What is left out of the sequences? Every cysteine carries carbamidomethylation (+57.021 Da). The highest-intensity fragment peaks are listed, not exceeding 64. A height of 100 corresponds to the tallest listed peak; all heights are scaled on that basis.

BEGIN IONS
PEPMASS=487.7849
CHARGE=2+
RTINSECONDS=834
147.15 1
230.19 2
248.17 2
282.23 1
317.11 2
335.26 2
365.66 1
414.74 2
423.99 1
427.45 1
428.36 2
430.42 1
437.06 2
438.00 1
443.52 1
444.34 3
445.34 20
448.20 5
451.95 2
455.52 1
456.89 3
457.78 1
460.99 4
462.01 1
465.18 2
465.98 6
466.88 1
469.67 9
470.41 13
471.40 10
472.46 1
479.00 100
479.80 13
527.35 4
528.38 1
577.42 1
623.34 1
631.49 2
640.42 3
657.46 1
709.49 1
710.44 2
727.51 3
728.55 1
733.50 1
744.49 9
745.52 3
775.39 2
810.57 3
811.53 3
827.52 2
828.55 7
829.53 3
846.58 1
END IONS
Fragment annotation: y2+ +TK at 248.17; y3+ +S at 335.26; y4+ +L at 448.20; b4+ at 527.35; b5+ +L at 640.42; b6+ +S at 727.51; b7-H2O+ at 810.57; b7-NH3+ at 811.53; parent-H2O++ at 479.00; b4+ isotope at 528.38; b6+ isotope at 728.55
Rank 1: QIRELSTK (high, 99%)
Mass error: -0.4 ppm
Matched intensity: 46%
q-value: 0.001
Protein: Iron uptake system component EfeM (efeM, P39596)
Protein positions: 363-370
Species: Bacillus subtilis
Residues whose order the peaks leave open: Q1-E4, T7-K8

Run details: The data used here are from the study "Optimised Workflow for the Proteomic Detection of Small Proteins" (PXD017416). This sample is of Bacillus subtilis subsp. subtilis str. 168 origin. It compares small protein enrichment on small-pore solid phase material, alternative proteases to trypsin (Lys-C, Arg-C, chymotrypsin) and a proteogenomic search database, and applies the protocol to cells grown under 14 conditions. Sample conditions: strain: 168 trp+; material: cells; extract: Lys-C digest; method: LTQ Orbitrap Elite, CID. Protease used: trypsin. How were the ions fragmented? By CID. The fragment scans are low resolution (about ±0.5 m/z).